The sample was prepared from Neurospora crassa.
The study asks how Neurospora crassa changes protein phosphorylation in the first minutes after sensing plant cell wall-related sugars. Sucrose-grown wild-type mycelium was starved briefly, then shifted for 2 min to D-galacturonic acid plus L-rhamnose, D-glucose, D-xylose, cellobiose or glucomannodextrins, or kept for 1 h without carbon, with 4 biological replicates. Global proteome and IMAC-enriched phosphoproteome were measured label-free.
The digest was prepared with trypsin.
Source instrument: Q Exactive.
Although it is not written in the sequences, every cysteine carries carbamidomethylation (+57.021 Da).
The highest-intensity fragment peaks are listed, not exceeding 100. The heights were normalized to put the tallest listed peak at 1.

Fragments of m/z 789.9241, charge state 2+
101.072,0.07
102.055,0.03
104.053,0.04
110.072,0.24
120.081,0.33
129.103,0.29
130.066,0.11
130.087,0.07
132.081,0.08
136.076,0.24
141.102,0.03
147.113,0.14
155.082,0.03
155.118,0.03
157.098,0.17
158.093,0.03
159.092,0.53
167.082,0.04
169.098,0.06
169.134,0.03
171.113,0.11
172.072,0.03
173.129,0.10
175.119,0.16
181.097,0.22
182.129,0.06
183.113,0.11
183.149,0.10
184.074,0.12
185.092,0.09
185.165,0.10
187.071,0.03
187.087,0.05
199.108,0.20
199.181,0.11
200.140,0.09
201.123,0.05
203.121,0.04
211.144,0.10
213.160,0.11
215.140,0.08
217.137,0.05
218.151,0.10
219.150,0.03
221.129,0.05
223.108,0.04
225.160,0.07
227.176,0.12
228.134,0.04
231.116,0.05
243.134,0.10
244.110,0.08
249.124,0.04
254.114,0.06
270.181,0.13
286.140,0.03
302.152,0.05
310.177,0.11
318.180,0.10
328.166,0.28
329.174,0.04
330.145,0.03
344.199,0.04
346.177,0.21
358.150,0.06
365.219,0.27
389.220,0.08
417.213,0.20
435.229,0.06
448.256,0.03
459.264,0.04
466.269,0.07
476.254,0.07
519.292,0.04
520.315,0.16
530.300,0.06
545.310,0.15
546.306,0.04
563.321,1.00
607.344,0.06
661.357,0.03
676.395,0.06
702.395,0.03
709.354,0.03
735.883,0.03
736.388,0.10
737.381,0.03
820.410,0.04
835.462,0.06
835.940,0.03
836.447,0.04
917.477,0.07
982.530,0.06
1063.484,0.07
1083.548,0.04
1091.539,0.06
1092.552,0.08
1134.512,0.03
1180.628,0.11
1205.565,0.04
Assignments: -
Matches: unknown
Observed mass: 1577.834 Da